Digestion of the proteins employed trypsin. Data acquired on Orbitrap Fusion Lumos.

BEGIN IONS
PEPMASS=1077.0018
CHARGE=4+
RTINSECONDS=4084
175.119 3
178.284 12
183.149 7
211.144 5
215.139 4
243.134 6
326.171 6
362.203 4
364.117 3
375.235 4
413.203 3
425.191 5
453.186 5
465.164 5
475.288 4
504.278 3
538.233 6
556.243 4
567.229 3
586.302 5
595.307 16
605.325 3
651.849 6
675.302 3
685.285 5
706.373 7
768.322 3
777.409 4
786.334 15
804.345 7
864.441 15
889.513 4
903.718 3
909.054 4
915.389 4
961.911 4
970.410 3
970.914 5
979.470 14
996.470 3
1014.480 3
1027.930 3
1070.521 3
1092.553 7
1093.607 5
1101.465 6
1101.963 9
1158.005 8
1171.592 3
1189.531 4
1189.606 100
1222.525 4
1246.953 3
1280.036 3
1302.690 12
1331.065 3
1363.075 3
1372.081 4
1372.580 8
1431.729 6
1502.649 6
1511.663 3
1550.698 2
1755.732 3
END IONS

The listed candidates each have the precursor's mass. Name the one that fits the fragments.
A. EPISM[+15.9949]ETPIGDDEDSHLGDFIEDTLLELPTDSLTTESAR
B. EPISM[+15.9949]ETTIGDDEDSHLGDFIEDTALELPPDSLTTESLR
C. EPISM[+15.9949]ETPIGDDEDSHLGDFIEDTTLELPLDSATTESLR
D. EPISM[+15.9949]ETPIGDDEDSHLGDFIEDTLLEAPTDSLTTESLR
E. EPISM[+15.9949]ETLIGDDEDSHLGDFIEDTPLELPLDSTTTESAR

C - EPISM[+15.9949]ETPIGDDEDSHLGDFIEDTTLELPLDSATTESLR. The number of matched b and y ions is 12 for A, 6 for B, 22 for C, 13 for D and 2 for E.

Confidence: 98%
Fragment ions: y11 = 1189.606, y11^2+ = 595.307, b7-H2O = 786.334, y8 = 864.441, y9 = 979.470, y12 = 1302.690, b20^2+ isotope = 1101.963, b25-H2O^2+ isotope = 1372.580, b21^2+ = 1158.005, int PI-CO = 183.149, b7 = 804.345, y10 = 1092.553, y6 = 706.373, int PLD = 326.171, b20^2+ = 1101.465, y13 = 1431.729, int IE = 243.134, y12^2+ = 651.849, b6-H2O = 685.285, int SM[+15.9949]ET = 465.164, b18^2+ isotope = 970.914, int PI = 211.144, y11-H2O^2+ = 586.302, y7 = 777.409, int TL = 215.139, b25-H2O^2+ = 1372.081, y3 = 375.235, b22^2+ = 1222.525, b5-H2O = 556.243, y11-H2O = 1171.592, y5 = 605.325, y1 = 175.119, y4 = 504.278, b23^2+ = 1280.036, int PLDS = 413.203, b18^2+ = 970.410, b9 = 1014.480, b9-H2O = 996.470, b19^2+ = 1027.930, int SM[+15.9949]E = 364.117, int PISM[+15.9949]ET = 675.302